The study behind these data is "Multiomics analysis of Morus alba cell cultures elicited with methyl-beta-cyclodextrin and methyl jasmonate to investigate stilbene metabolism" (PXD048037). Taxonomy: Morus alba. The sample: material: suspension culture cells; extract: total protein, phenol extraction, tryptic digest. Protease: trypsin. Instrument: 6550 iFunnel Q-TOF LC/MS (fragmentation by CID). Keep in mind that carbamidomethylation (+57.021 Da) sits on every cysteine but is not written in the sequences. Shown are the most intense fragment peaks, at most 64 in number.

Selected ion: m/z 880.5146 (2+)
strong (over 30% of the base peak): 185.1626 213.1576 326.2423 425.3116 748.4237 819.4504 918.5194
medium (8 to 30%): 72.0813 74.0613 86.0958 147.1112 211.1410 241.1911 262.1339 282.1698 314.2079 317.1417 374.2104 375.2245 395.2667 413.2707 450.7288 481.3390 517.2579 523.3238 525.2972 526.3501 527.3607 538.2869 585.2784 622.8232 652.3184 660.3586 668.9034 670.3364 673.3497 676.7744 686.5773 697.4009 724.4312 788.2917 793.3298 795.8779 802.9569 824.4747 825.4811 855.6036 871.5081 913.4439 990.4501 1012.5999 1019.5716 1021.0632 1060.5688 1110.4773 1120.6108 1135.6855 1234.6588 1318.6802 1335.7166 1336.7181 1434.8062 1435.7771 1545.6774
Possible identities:
* VLIVTNTTVAPLYLDK (confident, 99%)
Molecular formula: C82H138N18O24 | Mass error: +0.9 ppm | Cleavages seen: 13 of 15 | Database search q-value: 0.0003 | Source protein: 3-dehydroquinate synthase, chloroplastic (L484_026650, W9SKI7) | Observed mass: 1759.015 Da | Stretches of unproven order: V1-L2, P11-L12
Labelled peaks: 72.0813 immonium V, 86.0958 immonium L/I, 147.1112 y1, 185.1626 a2, 211.1410 internal PL, 213.1576 b2, 262.1339 y2, 314.2079 internal IVT, 317.1417 internal TNT, 326.2423 b3, 375.2245 y3, 425.3116 b4, 526.3501 b5, 538.2869 y4, 724.4312 b7-NH3, 748.4237 y6, 819.4504 y7, 824.4747 b8-H2O, 825.4811 b8-NH3, 871.5081 p-H2O²⁺, 918.5194 y8, 1012.5999 b10, 1019.5716 y9, 1120.6108 y10, 1234.6588 y11, 1318.6802 y12-NH3, 1335.7166 y12, 1336.7181 y12 isotope, 1434.8062 y13